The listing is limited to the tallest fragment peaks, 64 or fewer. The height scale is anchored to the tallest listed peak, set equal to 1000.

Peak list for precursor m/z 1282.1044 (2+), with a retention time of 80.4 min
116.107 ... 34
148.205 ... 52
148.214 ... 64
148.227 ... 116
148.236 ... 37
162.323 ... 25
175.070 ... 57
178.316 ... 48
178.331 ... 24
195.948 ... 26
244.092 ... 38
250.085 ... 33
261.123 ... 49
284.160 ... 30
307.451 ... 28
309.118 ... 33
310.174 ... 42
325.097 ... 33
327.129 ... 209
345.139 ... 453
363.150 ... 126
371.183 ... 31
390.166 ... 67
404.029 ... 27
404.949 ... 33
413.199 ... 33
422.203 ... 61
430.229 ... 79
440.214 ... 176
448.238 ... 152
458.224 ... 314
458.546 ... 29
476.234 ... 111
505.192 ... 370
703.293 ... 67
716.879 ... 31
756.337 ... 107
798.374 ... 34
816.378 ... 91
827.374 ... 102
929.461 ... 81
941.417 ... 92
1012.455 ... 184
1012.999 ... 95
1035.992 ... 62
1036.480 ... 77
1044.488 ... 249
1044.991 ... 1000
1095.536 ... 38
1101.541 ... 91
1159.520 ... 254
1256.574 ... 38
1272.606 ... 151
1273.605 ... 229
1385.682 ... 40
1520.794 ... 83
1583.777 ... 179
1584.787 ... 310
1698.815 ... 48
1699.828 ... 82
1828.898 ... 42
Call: SSSTIPYEDPTLLFANAGM(ox)NQYK
Probability: 99%
PTMs: oxidation on M19
Formula: C113H171N27O39S
Mass error: -0.2 ppm
Matched intensity: 57%
Backbone bonds with an ion: 13 of 22
Neutral mass: 2562.194 Da
Labelled peaks: 310.174 is y2+ +YK | 756.337 is y6+ | 827.374 is y7+ +A | 941.417 is y8+ +N | 1012.455 is y9+ +A | 1159.520 is y10+ +F | 1272.606 is y11+ +L | 1385.682 is y12+ +L | 1583.777 is y14+ +PT | 1698.815 is y15+ +D | 1044.488 is y18++ +PYE | 175.070 is b2+ +SS | 363.150 is b4+ +ST | 476.234 is b5+ +I | 1035.992 is y18-NH3++ | 244.092 is b3-H2O+ | 345.139 is b4-H2O+ | 458.224 is b5-H2O+ | 448.238 is a5+ | 1273.605 is prec-NH3++ | 261.123 is int PY | 390.166 is int PYE | 505.192 is int PYED | 703.293 is int PYEDPT | 1584.787 is y14+ iso1 | 1699.828 is y15+ iso1

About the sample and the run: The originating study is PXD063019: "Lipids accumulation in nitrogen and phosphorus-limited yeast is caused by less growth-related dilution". Organisms in this study: Yarrowia lipolytica and Rhodotorula toruloides. Sample details: strain: IFO0880; material: cells; method: label-free data-dependent acquisition, Orbitrap Fusion Lumos. The digestion used trypsin. The data were collected using HCD fragmentation.